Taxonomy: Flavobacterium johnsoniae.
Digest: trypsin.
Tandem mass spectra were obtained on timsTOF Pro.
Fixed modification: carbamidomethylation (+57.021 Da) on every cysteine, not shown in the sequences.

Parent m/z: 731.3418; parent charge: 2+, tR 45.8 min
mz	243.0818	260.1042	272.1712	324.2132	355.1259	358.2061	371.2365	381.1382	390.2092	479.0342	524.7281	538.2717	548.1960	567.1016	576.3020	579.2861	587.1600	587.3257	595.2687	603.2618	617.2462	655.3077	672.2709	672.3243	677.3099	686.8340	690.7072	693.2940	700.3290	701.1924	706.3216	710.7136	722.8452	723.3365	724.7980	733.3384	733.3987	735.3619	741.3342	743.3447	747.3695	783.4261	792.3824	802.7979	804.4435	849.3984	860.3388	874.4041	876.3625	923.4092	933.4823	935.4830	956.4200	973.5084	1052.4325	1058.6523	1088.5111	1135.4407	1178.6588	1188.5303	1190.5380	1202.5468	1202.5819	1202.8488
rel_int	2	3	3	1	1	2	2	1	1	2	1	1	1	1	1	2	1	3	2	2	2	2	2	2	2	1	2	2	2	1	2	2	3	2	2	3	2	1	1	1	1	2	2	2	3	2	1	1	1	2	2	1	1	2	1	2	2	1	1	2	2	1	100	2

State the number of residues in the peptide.
13 residues long.

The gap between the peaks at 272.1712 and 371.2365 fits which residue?
The peaks are 99.0653 apart, matching valine (V) with residue mass 99.0684.

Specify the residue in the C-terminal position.
Arginine, i.e. R.

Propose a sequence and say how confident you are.
MQPGDEAFTNVPR (almost certain, 98%)

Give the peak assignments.
243.0818 b2-NH3 | 260.1042 b2 | 272.1712 y2 | 371.2365 y3 | 733.3987 y6 | 804.4435 y7 | 876.3625 b8 | 933.4823 y8 | 1088.5111 y10-NH3 | 1190.5380 b11 | 1202.5819 y11

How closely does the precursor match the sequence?
Compared with the calculated m/z (731.3432), the error amounts to -1.9 ppm.

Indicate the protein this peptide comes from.
SusC/RagA family TonB-linked outer membrane protein (BKM63_11210, A0A1J7BU03), residues 1091 to 1103.